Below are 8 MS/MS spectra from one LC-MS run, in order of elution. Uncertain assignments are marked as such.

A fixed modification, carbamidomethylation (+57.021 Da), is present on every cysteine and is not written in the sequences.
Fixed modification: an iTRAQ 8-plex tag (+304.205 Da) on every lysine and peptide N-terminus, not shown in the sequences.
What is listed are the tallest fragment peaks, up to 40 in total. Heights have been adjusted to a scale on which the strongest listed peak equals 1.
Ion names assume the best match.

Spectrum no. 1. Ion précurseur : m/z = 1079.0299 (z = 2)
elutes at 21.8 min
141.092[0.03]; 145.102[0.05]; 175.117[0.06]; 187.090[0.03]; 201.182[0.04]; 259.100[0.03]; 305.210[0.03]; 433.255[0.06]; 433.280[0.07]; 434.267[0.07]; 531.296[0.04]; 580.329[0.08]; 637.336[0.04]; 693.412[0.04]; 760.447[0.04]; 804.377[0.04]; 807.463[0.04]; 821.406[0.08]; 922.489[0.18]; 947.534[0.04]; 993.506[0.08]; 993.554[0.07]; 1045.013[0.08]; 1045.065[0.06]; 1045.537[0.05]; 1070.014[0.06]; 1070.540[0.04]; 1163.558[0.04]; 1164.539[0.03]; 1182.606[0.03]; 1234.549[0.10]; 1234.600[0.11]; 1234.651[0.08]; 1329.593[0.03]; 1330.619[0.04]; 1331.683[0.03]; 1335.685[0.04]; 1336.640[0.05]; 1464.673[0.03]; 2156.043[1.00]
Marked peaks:
- 175.12: y1
- 637.34: y5
- 821.41: y7
- 1163.56: y10
- 1234.60: y11
- 580.33: b2
- 693.41: b3
- 807.46: b4
- 922.49: b5
- 1335.69: b9
- 804.38: y7-NH3
- 1070.01: precursor-NH3(2+)
- 305.21: cleaved tag
Top candidate: QFLNDAPMNPSPTTYR via the M+1 peak, probability 0.95
Mods: only the fixed ones | Stretches of unproven order: Q1-F2, P7-N9, P10-S11, P12-Y15

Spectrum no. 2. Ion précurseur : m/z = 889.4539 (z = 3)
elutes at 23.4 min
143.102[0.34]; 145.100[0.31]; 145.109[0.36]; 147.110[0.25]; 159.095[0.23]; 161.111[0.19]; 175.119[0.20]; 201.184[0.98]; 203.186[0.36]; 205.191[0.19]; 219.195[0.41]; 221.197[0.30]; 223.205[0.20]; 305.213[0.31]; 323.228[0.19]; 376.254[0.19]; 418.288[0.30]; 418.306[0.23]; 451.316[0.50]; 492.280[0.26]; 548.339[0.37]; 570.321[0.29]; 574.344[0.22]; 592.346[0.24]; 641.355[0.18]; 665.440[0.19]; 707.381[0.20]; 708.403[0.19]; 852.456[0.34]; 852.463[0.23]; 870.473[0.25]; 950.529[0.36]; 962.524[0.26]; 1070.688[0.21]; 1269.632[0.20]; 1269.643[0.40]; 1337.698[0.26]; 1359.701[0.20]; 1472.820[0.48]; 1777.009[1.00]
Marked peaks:
- 451.32: y1
- 950.53: y7
- 376.25: b1
- 570.32: b3
- 641.36: b4
- 870.47: b7
- 1269.64: b11
- 548.34: y2-NH3
- 852.46: b7-H2O
- 305.21: cleaved tag
Top candidate: AGHAGATVGENWFIVGGGDNK via the M+1 peak, probability 0.60 or AGHAGATVGEN(+0.98)WFIVGGGDNK, probability 0.10 or AGHAGATVGENWFIVGGGDN(+0.98)K, probability 0.05

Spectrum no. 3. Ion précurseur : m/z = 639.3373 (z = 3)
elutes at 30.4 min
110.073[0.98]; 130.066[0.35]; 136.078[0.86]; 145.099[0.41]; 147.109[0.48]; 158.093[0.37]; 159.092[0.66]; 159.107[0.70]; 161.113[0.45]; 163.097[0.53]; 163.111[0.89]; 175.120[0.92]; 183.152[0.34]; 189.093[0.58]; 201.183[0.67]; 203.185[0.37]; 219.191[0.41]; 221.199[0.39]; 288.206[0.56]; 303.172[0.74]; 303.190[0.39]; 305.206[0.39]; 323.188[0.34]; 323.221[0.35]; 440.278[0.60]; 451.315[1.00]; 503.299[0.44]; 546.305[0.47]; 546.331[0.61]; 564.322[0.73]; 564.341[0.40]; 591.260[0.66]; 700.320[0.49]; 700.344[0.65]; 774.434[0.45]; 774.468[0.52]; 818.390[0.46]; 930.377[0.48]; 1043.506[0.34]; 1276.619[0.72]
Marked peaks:
- 175.12: y1
- 700.34: y6
- 930.38: y8
- 564.32: b3
- 774.47: b5
- 158.09: y1-NH3
- 136.08: imm(Y)
Top candidate: SATPLVIDN(+0.98)GASYFR, probability 0.25 or SATPLVIDNGASYFR via the M+1 peak, probability 0.15

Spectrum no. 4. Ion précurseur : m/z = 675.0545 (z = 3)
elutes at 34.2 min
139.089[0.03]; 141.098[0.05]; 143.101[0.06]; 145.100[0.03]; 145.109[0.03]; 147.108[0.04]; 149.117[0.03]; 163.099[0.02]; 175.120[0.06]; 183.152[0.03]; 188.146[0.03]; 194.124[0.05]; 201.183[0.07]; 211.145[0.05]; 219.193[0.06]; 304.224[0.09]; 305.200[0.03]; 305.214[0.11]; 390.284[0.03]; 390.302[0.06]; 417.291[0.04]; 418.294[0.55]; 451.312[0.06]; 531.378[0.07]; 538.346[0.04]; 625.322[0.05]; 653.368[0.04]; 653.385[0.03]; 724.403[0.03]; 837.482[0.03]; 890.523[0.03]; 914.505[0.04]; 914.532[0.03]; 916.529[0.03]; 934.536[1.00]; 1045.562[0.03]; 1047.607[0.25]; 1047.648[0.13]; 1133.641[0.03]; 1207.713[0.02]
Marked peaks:
- 451.31: y1
- 538.35: y2
- 653.37: y3
- 418.29: b1
- 531.38: b2
- 914.53: b6
- 1045.56: b7
- 390.30: a1
Top candidate: LLPN(+0.98)GNMVLIDSK, probability 0.80 or LLPNGN(+0.98)MVLIDSK, probability 0.15

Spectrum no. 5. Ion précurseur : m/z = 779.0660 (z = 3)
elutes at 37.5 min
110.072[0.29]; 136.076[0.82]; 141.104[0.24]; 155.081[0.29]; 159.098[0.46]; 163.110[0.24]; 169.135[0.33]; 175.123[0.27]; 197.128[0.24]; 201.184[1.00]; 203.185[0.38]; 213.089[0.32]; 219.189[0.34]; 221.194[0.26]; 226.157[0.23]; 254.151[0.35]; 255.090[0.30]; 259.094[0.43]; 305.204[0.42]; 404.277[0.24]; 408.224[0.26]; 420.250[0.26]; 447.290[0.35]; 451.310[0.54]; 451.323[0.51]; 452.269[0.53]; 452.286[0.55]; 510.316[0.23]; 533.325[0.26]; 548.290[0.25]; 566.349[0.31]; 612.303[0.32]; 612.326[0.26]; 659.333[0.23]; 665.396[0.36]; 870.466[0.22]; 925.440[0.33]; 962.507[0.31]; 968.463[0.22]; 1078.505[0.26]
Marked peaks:
- 612.30: y10(2+)
- 110.07: imm(H)
Top candidate: APNHWSLGLFDVTERMR via the M+2 peak, probability 0.45 or APN(+0.98)HWSLGLFDVTERMR via the M+1 peak, probability 0.10

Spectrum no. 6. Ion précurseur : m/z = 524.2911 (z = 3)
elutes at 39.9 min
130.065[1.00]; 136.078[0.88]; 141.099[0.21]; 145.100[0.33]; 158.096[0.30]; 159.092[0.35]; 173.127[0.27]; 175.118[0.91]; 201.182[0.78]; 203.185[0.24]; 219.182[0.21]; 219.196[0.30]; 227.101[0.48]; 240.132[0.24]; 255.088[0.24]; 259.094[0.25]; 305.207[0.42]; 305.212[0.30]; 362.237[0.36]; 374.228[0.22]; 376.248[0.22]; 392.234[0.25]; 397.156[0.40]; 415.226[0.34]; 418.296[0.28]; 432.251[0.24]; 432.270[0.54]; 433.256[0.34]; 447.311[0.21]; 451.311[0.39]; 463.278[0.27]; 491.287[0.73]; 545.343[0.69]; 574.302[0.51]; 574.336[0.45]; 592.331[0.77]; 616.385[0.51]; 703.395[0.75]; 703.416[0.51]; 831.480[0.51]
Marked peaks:
- 175.12: y1
- 432.25: y4
- 545.34: y5
- 616.39: y6
- 703.42: y7
- 831.48: y8
- 491.29: b1
- 592.33: b2
- 415.23: y4-NH3
- 574.34: b2-H2O
- 159.09: imm(W)
- 305.21: cleaved tag
Top candidate: WTFQSALGSLR via the M+1 peak, probability 0.99
Mods: only the fixed ones | Stretches of unproven order: G8-L10

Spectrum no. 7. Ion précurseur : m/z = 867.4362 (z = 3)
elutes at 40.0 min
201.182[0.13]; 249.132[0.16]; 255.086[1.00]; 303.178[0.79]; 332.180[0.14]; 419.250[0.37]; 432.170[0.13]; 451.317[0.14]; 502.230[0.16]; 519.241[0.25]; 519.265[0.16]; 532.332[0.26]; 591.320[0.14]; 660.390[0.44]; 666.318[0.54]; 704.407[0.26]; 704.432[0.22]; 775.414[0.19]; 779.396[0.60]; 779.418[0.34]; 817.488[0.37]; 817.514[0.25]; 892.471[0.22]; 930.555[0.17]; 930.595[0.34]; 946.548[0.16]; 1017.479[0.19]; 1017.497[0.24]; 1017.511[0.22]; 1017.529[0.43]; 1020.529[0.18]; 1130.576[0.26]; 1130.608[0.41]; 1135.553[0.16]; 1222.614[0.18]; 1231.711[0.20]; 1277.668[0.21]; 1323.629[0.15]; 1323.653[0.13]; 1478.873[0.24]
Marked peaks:
- 303.18: y2
- 519.24: y4
- 666.32: y5
- 779.40: y6
- 892.47: y7
- 1020.53: y8
- 1135.55: y9
- 1222.61: y10
- 1323.65: y11
- 419.25: b1
- 532.33: b2
- 660.39: b3
- 775.41: b4
- 1017.53: b7
- 1130.61: b8
- 1277.67: b9
- 502.23: y4-NH3
- 432.17: int. TSDQ
Top candidate: NLQN(+0.98)GQGLFTSDQILFTDQR, probability 0.98
Mods: deamidation on N4 | Source protein: Peroxidase (Ahy_B01g053028, A0A445AQW6) | Position in protein: 260-279 | Taxon: Arachis hypogaea | Stretches of unproven order: G5-G7, T17-D18, Q19-R20

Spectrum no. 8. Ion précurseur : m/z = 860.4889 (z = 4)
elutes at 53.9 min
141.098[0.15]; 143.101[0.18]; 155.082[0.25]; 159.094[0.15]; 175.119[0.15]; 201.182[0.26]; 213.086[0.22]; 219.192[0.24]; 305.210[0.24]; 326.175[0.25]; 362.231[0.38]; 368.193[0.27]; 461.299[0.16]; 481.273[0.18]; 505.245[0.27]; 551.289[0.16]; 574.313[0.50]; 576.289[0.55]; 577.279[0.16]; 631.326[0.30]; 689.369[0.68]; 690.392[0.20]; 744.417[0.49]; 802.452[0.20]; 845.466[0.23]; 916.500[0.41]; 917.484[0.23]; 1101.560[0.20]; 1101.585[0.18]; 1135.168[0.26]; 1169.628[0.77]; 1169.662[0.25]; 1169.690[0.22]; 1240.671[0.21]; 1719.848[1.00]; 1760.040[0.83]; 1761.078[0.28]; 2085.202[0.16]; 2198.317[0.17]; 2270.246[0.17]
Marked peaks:
- 175.12: y1
- 505.25: y4
- 576.29: y5
- 689.37: y6
- 802.45: y7
- 916.50: y8
- 1169.63: y11
- 1240.67: y12
- 362.23: b1
- 574.31: b3
- 631.33: b4
- 744.42: b5
- 845.47: b6
- 1101.59: b8
- 1760.04: b11
- 2085.20: b14
- 2198.32: b15
- 1135.17: b16(2+)
- 155.08: int. PG
- 213.09: int. PN(+0.98)
- 368.19: int. PGVN
- 481.27: int. PGVNI
- 159.09: imm(W)
- 305.21: cleaved tag
Top candidate: GPN(+0.98)GLTQQILKPDLIAPGVNILAGWSR via the M+1 peak, probability 0.90
Mods: deamidation on N3 | Stretches of unproven order: P2-N3, I9-K11, P12-L14, P17-V19, G24-S26

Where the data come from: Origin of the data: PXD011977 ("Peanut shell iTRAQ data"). Species: Arachis hypogaea. Conditions of this sample: run type: fraction series; material: shell; extract: high-pH reversed-phase peptide fraction; itraq channels: mixed treatment conditions. Digested with trypsin. Run on TripleTOF 5600.